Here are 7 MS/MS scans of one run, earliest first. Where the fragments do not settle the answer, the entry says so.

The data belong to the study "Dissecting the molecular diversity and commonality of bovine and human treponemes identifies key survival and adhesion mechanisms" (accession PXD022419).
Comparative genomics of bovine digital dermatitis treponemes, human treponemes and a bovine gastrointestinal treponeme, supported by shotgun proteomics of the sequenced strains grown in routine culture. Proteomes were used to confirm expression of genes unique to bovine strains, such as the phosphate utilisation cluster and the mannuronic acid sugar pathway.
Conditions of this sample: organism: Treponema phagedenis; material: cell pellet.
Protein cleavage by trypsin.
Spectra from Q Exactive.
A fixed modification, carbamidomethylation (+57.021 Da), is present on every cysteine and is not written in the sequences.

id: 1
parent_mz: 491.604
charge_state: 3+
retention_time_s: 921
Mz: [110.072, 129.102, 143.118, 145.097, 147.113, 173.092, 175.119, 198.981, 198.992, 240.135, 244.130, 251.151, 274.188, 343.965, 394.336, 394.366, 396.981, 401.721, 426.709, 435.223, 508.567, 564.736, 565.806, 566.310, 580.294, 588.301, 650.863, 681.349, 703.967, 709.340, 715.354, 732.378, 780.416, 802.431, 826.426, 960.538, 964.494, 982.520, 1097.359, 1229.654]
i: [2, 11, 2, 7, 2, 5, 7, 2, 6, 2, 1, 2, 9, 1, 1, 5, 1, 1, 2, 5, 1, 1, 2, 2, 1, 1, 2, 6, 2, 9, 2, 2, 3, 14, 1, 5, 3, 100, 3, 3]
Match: TAAVAEKPVKDTDK
Estimated confidence: probable
Alternative assignments: nothing close
Peak annotations: 802.431: y7 | 129.102: y1-H2O | 145.097: a2 | 173.092: b2 | 565.806: y10++ | 147.113: y1 | 650.863: y12++ | 588.301: y5-H2O | 244.130: b3 | 401.721: y7++

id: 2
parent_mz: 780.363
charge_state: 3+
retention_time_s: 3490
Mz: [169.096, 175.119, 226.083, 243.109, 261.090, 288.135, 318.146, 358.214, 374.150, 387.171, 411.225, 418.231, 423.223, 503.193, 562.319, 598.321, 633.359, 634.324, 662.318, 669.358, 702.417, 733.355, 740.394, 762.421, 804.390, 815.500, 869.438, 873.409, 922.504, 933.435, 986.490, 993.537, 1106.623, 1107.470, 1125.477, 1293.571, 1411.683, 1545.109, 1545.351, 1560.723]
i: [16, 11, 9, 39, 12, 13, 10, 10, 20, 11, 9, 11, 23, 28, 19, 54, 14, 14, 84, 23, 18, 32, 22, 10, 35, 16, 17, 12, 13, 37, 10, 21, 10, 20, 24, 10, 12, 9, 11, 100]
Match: ASFIDM[Oxidation]VDETPAIEAAPM[Oxidation]AAEK
Estimated confidence: probable
Alternative assignments: nothing close
Peak annotations: 662.318: y6 | 598.321: y6-CH4SO | 933.435: y9 | 804.390: y8 | 733.355: y7 | 1125.477: b10 | 669.358: y7-CH4SO | 740.394: y8-CH4SO | 1107.470: b10-H2O | 869.438: y9-CH4SO | 288.135: b3-H2O | 418.231: y4 | 387.171: AAPM[Oxidation] internal | 1293.571: b12 | 411.225: PAIE internal

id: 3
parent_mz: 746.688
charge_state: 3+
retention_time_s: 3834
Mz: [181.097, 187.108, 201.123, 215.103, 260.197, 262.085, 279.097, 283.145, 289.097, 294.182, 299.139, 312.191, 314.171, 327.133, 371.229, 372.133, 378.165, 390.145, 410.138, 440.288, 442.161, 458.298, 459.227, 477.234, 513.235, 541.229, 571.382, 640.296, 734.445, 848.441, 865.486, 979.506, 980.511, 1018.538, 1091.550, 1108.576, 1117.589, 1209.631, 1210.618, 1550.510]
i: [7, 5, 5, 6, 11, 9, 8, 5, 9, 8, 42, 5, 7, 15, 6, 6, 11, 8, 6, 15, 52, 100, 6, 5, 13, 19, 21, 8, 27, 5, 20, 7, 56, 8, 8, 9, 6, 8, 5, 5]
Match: YYDVVTCQTQDMYLPTLK
Estimated confidence: secure
Alternative assignments: nothing close
Peak annotations: 458.298: y4 | 980.511: y8 | 442.161: b3 | 299.139: a2 | 734.445: y6 | 571.382: y5 | 865.486: y7 | 541.229: b4 | 440.288: y4-H2O | 327.133: b2 | 513.235: a4 | 260.197: y2 | 378.165: YDV internal | 1108.576: y9 | 262.085: TC internal | 289.097: CQ internal | 279.097: YD internal | 294.182: LPT-H2O internal | 640.296: b5 | 1091.550: y9-NH3 | 390.145: TCQ internal | 314.171: DVV internal | 215.103: DV internal | 410.138: DMY internal | 372.133: TCQ-H2O internal | 312.191: LPT internal | 477.234: YDVV internal | 201.123: VT internal | 187.108: DV-CO internal

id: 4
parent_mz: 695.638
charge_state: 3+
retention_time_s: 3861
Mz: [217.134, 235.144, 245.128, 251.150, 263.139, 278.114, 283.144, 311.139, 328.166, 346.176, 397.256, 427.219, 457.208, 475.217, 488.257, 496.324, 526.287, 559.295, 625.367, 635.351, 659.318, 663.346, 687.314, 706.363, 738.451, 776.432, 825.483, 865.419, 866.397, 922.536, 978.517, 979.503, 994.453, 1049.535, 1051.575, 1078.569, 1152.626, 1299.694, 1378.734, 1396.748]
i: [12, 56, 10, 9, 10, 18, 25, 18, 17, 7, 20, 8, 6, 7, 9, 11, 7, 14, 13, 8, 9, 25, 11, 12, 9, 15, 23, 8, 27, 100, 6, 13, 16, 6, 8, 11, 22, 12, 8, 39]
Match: DGSNVMADMAVQCFAGNAAR
Estimated confidence: probable
Alternative assignments: nothing close
Peak annotations: 866.397: y8 | 994.453: y9 | 559.295: y6 | 706.363: y7 | 488.257: y5
Probable second peptide in the scan: YVGGYFPFTEPSIEVHIK (3+, m/z 695.02): 263.139: b2 | 397.256: y3 | 496.324: y4 | 625.367: y5 | 687.314: b6 | 738.451: y6 | 825.483: y7 | 922.536: y8 | 1051.575: y9 | 1152.626: y10 | 1299.694: y11 | 1396.748: y12

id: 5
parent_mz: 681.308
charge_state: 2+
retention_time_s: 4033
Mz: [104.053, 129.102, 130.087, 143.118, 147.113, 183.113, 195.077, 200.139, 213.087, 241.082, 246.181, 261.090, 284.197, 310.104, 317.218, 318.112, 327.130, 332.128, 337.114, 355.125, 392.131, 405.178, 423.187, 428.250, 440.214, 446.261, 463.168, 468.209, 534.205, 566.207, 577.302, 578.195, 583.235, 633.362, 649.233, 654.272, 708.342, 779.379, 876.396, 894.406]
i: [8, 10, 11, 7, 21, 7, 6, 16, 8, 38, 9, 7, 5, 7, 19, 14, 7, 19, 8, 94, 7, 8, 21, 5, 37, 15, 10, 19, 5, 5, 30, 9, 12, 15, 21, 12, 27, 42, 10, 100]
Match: [Gln->pyro-Glu]-QENIDAMMEAVK
Estimated confidence: secure
Alternative assignments: nothing close
Peak annotations: 894.406: y8 | 355.125: b3 | 779.379: y7 | 241.082: b2 | 440.214: a4 | 577.302: y5 | 708.342: y6 | 147.113: y1 | 468.209: b4 | 317.218: y3 | 332.128: MEA internal | 446.261: y4 | 318.112: DAM internal | 654.272: b6 | 583.235: b5 | 130.087: y1-NH3 | 463.168: AMME internal | 129.102: y1-H2O | 876.396: y8-H2O | 246.181: y2 | 213.087: a2 | 104.053: M immonium | 337.114: b3-H2O | 261.090: ME internal | 327.130: a3 | 392.131: MME internal | 566.207: b5-NH3 | 428.250: y4-H2O

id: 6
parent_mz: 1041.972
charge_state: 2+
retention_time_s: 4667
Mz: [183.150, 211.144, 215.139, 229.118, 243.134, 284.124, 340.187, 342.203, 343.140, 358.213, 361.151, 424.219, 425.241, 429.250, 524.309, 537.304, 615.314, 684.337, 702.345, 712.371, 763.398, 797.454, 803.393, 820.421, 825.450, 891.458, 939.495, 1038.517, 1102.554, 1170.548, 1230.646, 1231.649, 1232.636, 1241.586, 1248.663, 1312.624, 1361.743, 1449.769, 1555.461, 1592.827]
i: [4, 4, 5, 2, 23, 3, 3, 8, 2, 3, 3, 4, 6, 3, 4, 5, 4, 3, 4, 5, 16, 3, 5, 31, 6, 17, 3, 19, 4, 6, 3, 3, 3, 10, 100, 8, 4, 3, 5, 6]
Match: DYYESLAAMSSEAVEYVR
Estimated confidence: uncertain
Alternative assignments: nothing close
Peak annotations: 1241.586: y11 | 1312.624: y12 | 1170.548: y10
Probable second peptide in the scan: IEVFGSSIPIFAGPELNYK (2+, m/z 1041.05): 243.134: b2 | 342.203: b3 | 424.219: y3 | 537.304: y4 | 763.398: y6 | 820.421: y7 | 891.458: y8 | 1248.663: y11 | 1361.743: y12 | 1592.827: y15

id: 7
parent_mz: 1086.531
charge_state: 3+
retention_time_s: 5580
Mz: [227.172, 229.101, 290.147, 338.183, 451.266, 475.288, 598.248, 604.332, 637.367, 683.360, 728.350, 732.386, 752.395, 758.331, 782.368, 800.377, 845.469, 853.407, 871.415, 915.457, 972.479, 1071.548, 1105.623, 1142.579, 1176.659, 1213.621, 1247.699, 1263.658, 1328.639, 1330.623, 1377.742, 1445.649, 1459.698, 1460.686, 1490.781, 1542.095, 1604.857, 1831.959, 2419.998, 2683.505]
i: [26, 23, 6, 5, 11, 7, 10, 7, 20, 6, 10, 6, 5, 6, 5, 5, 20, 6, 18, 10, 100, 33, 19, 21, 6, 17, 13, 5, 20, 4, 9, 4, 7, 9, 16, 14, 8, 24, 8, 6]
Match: EGTEQAIAAPSLLMGESLMDAAVGYDSVLYR
Estimated confidence: probable
Alternative assignments: nothing close
Peak annotations: 972.479: y8 | 1071.548: y9 | 1142.579: y10 | 1328.639: y12 | 637.367: y5 | 871.415: b9 | 1213.621: y11 | 451.266: y3 | 915.457: y7 | 598.248: b6-H2O | 1459.698: y13 | 853.407: b9-H2O | 752.395: y6 | 782.368: b8-H2O | 338.183: y2 | 1263.658: b13-H2O | 800.377: b8
Probable second peptide in the scan: ILIPMINEAAFILQEGIASK (2+, m/z 1086.12): 475.288: y5 | 604.332: y6 | 732.386: y7 | 845.469: y8 | 1105.623: y10 | 1176.659: y11 | 1247.699: y12 | 1490.781: y14 | 1831.959: y17